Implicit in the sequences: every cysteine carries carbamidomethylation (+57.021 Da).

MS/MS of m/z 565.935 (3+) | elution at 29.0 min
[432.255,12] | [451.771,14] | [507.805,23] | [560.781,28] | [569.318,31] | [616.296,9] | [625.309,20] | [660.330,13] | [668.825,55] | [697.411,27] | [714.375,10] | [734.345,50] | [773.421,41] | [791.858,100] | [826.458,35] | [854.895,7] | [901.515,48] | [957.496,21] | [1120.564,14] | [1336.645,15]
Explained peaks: 791.858 [y13++], 668.825 [y11++], 734.345 [y12++], 826.458 [y7], 569.318 [y5], 560.781 [y9++], 697.411 [y6], 957.496 [y8], 625.309 [y10++], 1336.645 [y11], 1120.564 [y9], 432.255 [y4], 616.296 [y10-H2O++]
Sequence: IDMSEYMEKHAVSR
How sure: 0.99
Close rivals: n/a
Formula: C71H114N20O24S2 | Monoisotopic mass: 1694.7756 Da | Backbone bonds with an ion: 10 of 13 | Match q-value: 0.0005

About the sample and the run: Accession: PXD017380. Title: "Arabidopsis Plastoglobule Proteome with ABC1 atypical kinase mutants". The biological material was derived from Arabidopsis thaliana. Thylakoids pelleted from leaf homogenate; plastoglobules released by sonication and floated on sucrose, lyophilized; SDS-PAGE, lanes cut into 7 or 9 slices, in-gel trypsin digestion; label-free nano-LC-MS/MS on Q Exactive. The sample: strain: Col-0; time: 2.5 weeks growth; medium: soil, 16 hour photoperiod. Enzyme used for proteolysis: trypsin. Instrument = Q Exactive.